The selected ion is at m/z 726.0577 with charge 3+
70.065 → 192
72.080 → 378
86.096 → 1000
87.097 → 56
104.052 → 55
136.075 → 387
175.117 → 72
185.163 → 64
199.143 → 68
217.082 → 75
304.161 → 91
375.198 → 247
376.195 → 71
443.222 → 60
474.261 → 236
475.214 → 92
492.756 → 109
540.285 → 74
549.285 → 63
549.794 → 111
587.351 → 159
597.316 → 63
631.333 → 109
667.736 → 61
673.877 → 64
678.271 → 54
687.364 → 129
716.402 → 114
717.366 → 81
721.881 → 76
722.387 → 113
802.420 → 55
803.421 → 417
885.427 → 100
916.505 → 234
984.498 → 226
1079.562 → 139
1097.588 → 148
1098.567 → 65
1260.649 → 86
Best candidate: LRELEEDVLYLSELVAER
Probability: 99%
Close rivals: none
Calculated mass: 2175.1423 Da
Mass error: +4.1 ppm
Matched intensity: 79%
Bonds covered: 11 of 17
Measured neutral mass: 2175.151 Da
What each peak is:
70.065 → 192 [?]
72.080 → 378 [V immonium]
86.096 → 1000 [L/I immonium]
87.097 → 56 [?]
104.052 → 55 [?]
136.075 → 387 [Y immonium]
175.117 → 72 [y1]
185.163 → 64 [?]
199.143 → 68 [?]
217.082 → 75 [int. SE]
304.161 → 91 [y2]
375.198 → 247 [y3]
376.195 → 71 [?]
443.222 → 60 [b7^2]
474.261 → 236 [y4]
475.214 → 92 [?]
492.756 → 109 [b8^2]
540.285 → 74 [y9^2]
549.285 → 63 [b9^2]
549.794 → 111 [?]
587.351 → 159 [y5]
597.316 → 63 [?]
631.333 → 109 [?]
667.736 → 61 [?]
673.877 → 64 [?]
678.271 → 54 [?]
687.364 → 129 [b11^2]
716.402 → 114 [y6]
717.366 → 81 [?]
721.881 → 76 [b12-H2O^2]
722.387 → 113 [b12-H2O^2 iso1]
802.420 → 55 [?]
803.421 → 417 [y7]
885.427 → 100 [b7]
916.505 → 234 [y8]
984.498 → 226 [b8]
1079.562 → 139 [y9]
1097.588 → 148 [b9]
1098.567 → 65 [?]
1260.649 → 86 [b10]

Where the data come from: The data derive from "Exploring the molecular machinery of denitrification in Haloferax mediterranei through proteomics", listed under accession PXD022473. This one is from Haloferax mediterranei ATCC 33500. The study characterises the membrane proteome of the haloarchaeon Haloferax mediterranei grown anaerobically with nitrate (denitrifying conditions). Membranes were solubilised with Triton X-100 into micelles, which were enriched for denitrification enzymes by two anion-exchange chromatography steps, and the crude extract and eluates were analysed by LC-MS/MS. Experimental condition: strain: R-4 (ATCC 33500); material: membrane fraction (detergent micelles); genotype: wild type; treatment: anaerobic with 50 mM nitrate (denitrifying); time: 6 days anaerobic incubation; medium: 20% salt water with 0.5% yeast extract; extract: Triton X-100 solubilised membrane proteins; method: reversed-phase peptide LC, positive ESI QTOF, Auto MS/MS. Protease for the digest: trypsin. Fragmentation technique: CID.